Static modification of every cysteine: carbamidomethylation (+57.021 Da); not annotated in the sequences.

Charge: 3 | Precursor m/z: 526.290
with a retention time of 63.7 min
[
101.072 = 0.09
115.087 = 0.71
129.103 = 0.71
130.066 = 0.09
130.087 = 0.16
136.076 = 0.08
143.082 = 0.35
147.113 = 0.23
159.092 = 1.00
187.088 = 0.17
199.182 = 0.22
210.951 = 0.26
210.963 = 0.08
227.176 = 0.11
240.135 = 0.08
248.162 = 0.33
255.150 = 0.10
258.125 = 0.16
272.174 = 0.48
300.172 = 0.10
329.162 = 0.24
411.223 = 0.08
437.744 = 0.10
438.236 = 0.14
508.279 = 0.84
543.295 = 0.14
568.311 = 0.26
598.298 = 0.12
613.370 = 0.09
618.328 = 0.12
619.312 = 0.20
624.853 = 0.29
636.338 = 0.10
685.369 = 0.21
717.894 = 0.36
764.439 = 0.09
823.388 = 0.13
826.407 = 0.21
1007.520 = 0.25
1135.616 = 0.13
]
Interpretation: AAWLKDQKQPYTK
ID confidence: almost certain, 99%
Mods: none
Calculated mass: 1575.8409 Da
Explained intensity: 78%
Order not fixed by the main ion series: none
Ions assigned: imm(W) (159.092), y4 (508.279), y1-18 (129.103), a2 (115.087), y11^2 (717.894), b2 (143.082), y2 (248.162), y10^2 (624.853), y9^2 (568.311), y8 (1007.520), b3 (329.162), y1 (147.113), b6 (685.369), y5-17 (619.312), internal-AW (258.125), y1-17 (130.087), internal-WLKD (543.295), y7-17^2 (438.236), y9 (1135.616), y5-18 (618.328), y7-18^2 (437.744), y5 (636.338), internal-WL (300.172), imm(Q) (101.072), y6 (764.439), y3 (411.223), imm(Y) (136.076)

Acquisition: Derived from Drosophila melanogaster. The proteins were cleaved with trypsin. Fragmentation by HCD.